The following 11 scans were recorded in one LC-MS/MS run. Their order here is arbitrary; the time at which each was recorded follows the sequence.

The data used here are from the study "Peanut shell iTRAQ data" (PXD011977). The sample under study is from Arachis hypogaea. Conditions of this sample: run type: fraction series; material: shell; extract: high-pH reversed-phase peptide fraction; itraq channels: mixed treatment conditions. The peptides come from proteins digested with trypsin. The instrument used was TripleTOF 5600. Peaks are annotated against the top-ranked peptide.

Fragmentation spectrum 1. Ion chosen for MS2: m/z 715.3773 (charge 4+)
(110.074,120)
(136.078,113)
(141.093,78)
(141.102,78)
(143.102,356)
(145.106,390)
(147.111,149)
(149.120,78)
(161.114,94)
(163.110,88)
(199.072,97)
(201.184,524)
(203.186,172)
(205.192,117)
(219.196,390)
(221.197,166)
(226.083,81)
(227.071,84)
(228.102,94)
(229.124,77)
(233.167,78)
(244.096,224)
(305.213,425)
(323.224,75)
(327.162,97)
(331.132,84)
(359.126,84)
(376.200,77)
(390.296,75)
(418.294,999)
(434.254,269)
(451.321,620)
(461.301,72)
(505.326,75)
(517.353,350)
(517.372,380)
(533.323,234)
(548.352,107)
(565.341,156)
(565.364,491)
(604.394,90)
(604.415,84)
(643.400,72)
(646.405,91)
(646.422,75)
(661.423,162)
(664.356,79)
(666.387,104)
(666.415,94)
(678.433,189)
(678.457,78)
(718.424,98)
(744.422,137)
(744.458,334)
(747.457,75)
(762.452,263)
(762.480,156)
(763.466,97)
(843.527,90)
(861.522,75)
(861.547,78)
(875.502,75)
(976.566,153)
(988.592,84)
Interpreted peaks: y1+ +K(+304.21) = 451.321; y2+ +N = 565.364; y3+ +L = 678.457; b1+ +(+304.21)-I = 418.294; b2+ +V = 517.372; b3+ +S = 604.394; b4+ +G = 661.423; b5+ +T = 762.480; b6+ +V = 861.547; b7+ +D = 976.566; b4-H2O+ = 643.400; b5-H2O+ = 744.458; b6-H2O+ = 843.527; a1+ = 390.296; internal-DGA = 244.096; intact tag = 305.213
ID: (+304.21)-IVSGTVDQSDGAFLDENQLNK(+304.21)
Probability correct: 99%
Runners-up: none close
Eluted at 30.6 min

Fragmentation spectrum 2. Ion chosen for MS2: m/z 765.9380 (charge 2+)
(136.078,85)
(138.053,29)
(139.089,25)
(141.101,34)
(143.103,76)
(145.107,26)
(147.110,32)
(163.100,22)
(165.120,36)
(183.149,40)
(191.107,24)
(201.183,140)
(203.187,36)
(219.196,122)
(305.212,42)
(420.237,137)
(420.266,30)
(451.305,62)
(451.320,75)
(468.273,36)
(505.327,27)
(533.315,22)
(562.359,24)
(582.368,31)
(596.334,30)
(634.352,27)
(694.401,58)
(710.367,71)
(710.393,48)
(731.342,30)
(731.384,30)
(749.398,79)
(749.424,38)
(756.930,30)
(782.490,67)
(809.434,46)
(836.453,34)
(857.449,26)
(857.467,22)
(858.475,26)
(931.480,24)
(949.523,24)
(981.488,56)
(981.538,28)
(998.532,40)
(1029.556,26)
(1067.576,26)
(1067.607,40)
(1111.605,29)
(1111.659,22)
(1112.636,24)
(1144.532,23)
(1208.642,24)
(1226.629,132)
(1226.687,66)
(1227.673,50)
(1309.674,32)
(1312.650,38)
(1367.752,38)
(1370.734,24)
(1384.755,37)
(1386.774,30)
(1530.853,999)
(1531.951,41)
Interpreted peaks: y1+ +K(+304.21) = 451.320; y2+ +M = 582.368; y4+ +SL = 782.490; y6+ +TD = 998.532; b1+ +(+304.21)-D = 420.237; b2+ +L = 533.315; b4+ +TD = 749.398; b6+ +SL = 949.523; y6-NH3+ = 981.538; b4-H2O+ = 731.384; a2+ = 505.327; precursor-H2O++ = 756.930; intact tag = 305.212
ID: (+304.21)-DLTDSLMK(+304.21)
Probability correct: 90%
Runners-up: none close
Eluted at 19.0 min

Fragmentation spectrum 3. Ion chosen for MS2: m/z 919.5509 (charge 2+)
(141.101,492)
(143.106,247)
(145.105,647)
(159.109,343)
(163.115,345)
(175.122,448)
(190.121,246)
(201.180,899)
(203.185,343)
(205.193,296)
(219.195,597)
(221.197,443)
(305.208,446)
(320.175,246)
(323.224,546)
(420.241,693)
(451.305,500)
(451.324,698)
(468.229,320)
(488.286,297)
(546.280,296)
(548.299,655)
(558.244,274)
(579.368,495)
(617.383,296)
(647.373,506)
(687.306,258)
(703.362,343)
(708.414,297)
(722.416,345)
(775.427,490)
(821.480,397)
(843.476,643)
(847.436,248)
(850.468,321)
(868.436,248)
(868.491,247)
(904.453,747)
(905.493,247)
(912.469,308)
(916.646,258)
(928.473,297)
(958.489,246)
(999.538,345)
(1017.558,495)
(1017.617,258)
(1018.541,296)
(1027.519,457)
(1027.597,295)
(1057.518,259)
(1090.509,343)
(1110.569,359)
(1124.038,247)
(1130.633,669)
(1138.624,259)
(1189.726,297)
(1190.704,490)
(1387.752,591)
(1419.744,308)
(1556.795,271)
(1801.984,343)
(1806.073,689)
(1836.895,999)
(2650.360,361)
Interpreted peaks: y1+ +K(+304.21) = 451.324; y3+ +GA = 579.368; y4+ +E = 708.414; b1+ +(+304.21)-D = 420.241; b2+ +Q = 548.299; b3+ +V = 647.373; b4+ +Q = 775.427; b5+ +E = 904.453; b6+ +I = 1017.558; b7+ +L = 1130.633; b10+ +EGA = 1387.752; b6-H2O+ = 999.538
ID: (+304.21)-DQVQEILEGAK(+304.21)
Probability correct: 99%
Runners-up: none close
Eluted at 26.3 min

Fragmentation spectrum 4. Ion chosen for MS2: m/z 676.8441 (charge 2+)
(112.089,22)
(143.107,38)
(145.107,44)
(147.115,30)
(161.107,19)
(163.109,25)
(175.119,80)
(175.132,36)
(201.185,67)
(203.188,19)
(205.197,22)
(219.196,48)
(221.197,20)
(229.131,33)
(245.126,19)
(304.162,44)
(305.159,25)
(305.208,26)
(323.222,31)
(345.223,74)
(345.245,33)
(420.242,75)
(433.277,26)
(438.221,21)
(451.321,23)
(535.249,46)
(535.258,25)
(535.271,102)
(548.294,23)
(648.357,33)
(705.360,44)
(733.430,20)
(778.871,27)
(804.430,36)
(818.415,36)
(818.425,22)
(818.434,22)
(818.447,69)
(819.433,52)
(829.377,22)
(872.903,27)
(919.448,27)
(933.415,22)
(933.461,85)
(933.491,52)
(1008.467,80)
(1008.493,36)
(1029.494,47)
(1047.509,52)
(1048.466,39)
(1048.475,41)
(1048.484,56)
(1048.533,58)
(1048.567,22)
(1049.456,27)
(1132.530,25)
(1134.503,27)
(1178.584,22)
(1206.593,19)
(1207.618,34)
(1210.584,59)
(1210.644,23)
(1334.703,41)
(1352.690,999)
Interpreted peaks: y1+ +R = 175.119; y3+ +VA = 345.223; y7+ = 705.360; y8+ +L = 818.434; y9+ +D = 933.461; b1+ +(+304.21)-D = 420.242; b2+ +D = 535.271; b3+ +L = 648.357; b7+ = 1008.467; b9+ +VA = 1178.584; y2-NH3+ = 229.131; precursor+ = 1352.690
ID: (+304.21)-DDLSGTDVAR
Probability correct: 99%
Runners-up: none close
Eluted at 7.3 min

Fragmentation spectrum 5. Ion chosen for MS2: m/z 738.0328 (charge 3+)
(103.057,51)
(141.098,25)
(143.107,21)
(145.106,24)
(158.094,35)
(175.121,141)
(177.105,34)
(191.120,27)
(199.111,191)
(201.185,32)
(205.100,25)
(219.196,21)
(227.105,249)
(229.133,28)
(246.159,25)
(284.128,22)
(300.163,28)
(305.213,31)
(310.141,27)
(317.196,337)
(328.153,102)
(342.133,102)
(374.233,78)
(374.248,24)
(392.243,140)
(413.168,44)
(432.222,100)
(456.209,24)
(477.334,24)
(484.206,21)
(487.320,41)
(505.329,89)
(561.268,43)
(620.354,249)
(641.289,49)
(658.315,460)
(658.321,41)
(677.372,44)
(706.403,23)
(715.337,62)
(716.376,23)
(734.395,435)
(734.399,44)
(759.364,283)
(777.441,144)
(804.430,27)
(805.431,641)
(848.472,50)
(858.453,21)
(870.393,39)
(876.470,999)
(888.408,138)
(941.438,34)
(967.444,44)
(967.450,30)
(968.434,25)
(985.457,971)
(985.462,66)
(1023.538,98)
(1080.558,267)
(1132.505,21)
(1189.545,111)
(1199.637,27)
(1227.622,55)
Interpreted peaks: y1+ +R = 175.121; y2+ +A = 246.159; y3+ +A = 317.196; y4+ +D = 432.222; y5+ +E = 561.268; y6+ +P = 658.315; y7+ +T = 759.364; y8+ +E = 888.408; y9+ +P = 985.457; y10+ +F = 1132.505; y11+ +G = 1189.545; b1+ +(+304.21)-S = 392.243; b2+ +I = 505.329; b3+ +D = 620.354; b4+ +G = 677.372; b5+ +G = 734.399; b6+ +A = 805.431; b7+ +A = 876.470; b8+ +F = 1023.538; b9+ +G = 1080.558; b10+ +F = 1227.622; y1-NH3+ = 158.094; y2-NH3+ = 229.133; y3-NH3+ = 300.163; y6-NH3+ = 641.289; y8-H2O+ = 870.393; y9-H2O+ = 967.450; y9-NH3+ = 968.434; b2-H2O+ = 487.320; b5-H2O+ = 716.376; b7-H2O+ = 858.453; a2+ = 477.334; a5+ = 706.403; a6+ = 777.441; a7+ = 848.472; a10+ = 1199.637; internal-PEDA = 413.168; internal-PEDAA = 484.206; intact tag = 305.213
ID: (+304.21)-SIDGGAAFGFPETPEDAAR
Probability correct: 99%
Runners-up: none close
Eluted at 29.1 min

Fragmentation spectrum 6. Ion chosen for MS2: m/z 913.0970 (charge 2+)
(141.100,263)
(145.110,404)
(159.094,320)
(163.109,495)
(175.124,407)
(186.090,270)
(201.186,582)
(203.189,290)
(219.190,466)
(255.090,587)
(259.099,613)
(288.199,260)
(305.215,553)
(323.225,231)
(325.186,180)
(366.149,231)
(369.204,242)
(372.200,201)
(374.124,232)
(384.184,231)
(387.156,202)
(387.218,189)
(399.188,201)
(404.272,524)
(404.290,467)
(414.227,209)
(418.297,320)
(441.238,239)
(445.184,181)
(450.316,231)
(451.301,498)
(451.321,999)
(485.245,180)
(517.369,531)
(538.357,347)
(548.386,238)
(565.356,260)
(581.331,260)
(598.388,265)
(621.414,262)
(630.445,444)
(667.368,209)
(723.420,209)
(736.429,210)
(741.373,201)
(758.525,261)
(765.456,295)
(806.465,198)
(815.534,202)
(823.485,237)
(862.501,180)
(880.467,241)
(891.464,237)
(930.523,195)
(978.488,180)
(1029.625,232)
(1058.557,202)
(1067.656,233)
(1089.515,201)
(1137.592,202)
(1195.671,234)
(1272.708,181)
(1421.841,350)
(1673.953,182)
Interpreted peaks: y1+ +K(+304.21) = 451.321; y2+ +F = 598.388; y7+ = 1067.656; b2+ +(+304.21)-VI = 517.369; b3+ +L = 630.445; b5+ +QG = 815.534; b7+ +VD = 1029.625; intact tag = 305.215
ID: (+304.21)-VILQGVDVVFK(+304.21)
Probability correct: 99%
Runners-up: none close
Eluted at 44.4 min

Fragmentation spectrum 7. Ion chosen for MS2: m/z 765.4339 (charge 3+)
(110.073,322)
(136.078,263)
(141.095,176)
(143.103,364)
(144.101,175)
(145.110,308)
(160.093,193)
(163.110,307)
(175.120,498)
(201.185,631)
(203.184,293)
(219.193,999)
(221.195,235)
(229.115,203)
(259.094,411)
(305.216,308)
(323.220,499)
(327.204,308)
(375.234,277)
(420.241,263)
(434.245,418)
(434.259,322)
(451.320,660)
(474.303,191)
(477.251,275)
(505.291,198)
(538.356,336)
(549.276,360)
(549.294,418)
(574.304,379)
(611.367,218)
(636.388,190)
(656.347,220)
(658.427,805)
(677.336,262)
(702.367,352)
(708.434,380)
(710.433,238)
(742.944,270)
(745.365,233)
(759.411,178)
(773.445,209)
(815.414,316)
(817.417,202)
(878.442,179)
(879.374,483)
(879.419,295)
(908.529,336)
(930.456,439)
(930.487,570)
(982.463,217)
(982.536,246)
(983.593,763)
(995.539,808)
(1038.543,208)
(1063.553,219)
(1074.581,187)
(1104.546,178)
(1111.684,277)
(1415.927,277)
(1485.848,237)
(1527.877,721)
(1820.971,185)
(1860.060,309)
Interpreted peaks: y1+ +R = 175.120; y3+ +LS = 375.234; y4+ +V = 474.303; y6+ +IA = 658.427; y7+ +D = 773.445; y9+ +PL = 983.593; b1+ +(+304.21)-E = 434.259; b2+ +D = 549.276; b4+ +GA = 677.336; b7++ +SDK(+304.21) = 656.347; b12+ = 1820.971
ID: (+304.21)-EDGASDK(+304.21)PLDIAVLSR
Probability correct: 99%
Runners-up: none close
Eluted at 22.5 min

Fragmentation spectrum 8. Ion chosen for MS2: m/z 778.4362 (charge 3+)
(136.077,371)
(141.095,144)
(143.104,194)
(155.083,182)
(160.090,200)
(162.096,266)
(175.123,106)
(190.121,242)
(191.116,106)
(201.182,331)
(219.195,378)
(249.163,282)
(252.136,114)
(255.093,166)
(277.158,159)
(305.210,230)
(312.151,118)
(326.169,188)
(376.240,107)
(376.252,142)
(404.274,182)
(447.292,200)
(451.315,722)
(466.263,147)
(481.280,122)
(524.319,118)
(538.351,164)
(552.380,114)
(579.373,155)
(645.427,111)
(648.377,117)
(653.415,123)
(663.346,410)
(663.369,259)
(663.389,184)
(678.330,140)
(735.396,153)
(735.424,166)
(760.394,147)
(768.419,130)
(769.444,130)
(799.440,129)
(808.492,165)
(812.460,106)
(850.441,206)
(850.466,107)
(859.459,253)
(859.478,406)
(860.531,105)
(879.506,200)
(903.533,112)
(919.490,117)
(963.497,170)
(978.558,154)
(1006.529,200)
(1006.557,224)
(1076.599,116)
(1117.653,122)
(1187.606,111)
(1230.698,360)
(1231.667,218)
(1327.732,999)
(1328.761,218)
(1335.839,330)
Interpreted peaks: y1+ +R = 175.123; y6+ = 735.424; y7+ +D = 850.441; y9+ +II = 1076.599; y11+ +PG = 1230.698; y12+ +P = 1327.732; b1+ +(+304.21)-A = 376.252; b2+ +A = 447.292; b4+ +TD = 663.369; b6+ +PV = 859.478; b7+ +F = 1006.557; a7+ = 978.558; internal-PPG = 252.136; Y immonium = 136.077
ID: (+304.21)-AATDPVFPPGIIDVYGIQR
Probability correct: 99%
Runners-up: none close
Eluted at 45.1 min

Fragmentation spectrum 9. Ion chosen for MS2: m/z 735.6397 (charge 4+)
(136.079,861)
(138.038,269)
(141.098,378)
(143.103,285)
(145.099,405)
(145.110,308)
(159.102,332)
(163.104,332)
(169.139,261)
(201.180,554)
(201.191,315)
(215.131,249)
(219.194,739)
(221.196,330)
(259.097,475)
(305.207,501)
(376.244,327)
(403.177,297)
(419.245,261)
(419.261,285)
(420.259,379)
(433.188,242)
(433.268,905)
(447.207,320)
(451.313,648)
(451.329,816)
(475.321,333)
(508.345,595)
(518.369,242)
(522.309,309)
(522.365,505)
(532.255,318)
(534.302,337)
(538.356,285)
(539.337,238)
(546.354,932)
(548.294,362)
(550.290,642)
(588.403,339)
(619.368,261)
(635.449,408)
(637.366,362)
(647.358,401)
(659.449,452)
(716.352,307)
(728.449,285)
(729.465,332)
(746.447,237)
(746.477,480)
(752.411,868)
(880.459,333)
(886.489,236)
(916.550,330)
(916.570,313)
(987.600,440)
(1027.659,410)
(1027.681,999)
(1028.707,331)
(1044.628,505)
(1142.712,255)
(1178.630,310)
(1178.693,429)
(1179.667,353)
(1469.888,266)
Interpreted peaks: y1+ +K(+304.21) = 451.313; y2+ +G = 508.345; y3+ +E = 637.366; y4+ +D = 752.411; y5+ +Q = 880.459; b1+ +(+304.21)-Q = 433.268; b2+ +I = 546.354; b3+ +L = 659.449; b4+ +S = 746.477; b6+ +LG = 916.570; b7+ +A = 987.600; b8+ +G = 1044.628; y3-H2O+ = 619.368; b4-H2O+ = 728.449; a2+ = 518.369
ID: (+304.21)-QILSLGAGFDTTYFQLQDEGK(+304.21)
Probability correct: 99%
Runners-up: none close
Eluted at 49.5 min

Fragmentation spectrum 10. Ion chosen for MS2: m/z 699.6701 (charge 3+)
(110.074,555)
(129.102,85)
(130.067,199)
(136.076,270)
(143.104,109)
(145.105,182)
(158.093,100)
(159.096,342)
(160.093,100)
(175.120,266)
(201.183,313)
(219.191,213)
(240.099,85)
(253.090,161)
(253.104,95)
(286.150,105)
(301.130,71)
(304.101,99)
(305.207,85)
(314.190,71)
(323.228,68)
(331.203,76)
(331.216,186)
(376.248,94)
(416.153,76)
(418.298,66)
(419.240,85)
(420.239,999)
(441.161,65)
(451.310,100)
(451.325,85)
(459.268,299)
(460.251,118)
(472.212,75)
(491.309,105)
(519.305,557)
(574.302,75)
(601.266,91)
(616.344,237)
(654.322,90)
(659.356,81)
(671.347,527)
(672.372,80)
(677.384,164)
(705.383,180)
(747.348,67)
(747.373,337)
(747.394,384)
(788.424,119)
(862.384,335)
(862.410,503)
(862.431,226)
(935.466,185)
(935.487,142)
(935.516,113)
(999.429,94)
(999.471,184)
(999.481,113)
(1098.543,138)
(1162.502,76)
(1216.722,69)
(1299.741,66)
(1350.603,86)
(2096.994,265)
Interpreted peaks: y1+ +R = 175.120; y3+ +GV = 331.203; y4+ +E = 460.251; y6+ +GV = 616.344; y7+ +M = 747.373; y8+ +D = 862.410; y9+ +H = 999.471; b1+ +(+304.21)-D = 420.239; b2+ +V = 519.305; b3+ +W = 705.383; b5+ +TE = 935.487; b6+ +Y = 1098.543; b8+ +HD = 1350.603; y1-NH3+ = 158.093; b4-H2O+ = 788.424; a2+ = 491.309; a3+ = 677.384; precursor+ = 2096.994; internal-YH = 301.130; H immonium = 110.074; Y immonium = 136.076
ID: (+304.21)-DVWTEYHDMGVEGVR
Probability correct: 99%
Runners-up: none close
Eluted at 24.8 min

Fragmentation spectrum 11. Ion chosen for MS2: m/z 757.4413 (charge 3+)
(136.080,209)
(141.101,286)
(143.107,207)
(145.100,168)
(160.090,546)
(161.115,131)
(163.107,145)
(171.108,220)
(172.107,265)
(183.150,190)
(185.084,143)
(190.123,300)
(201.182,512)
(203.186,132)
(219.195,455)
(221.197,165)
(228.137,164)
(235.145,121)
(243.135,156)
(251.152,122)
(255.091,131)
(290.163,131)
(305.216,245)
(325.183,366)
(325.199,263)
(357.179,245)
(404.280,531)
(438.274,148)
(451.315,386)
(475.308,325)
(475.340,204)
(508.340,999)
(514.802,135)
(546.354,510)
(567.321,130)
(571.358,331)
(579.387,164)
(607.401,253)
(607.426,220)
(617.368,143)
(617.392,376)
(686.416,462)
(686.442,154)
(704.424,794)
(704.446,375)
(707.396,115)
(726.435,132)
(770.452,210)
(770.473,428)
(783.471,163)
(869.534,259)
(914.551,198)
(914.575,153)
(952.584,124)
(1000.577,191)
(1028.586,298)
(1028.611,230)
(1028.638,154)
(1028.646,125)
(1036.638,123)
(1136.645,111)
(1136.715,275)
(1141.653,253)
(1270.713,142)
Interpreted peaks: y1+ +K(+304.21) = 451.315; y2+ +G = 508.340; y3+ +V = 607.401; y4+ +Y = 770.473; y5+ +V = 869.534; y6+ +M = 1000.577; b1+ +(+304.21)-V = 404.280; b3+ +AA = 546.354; b4+ +A = 617.392; b5+ +S = 704.424; b7+ +PI = 914.551; b8+ +N = 1028.611; b10+ +LE = 1270.713; b5-H2O+ = 686.416; b6-H2O+ = 783.471; internal-PIN = 325.183
ID: (+304.21)-VAAASPINLEMVYVGK(+304.21)
Probability correct: 99%
Runners-up: none close
Eluted at 36.2 min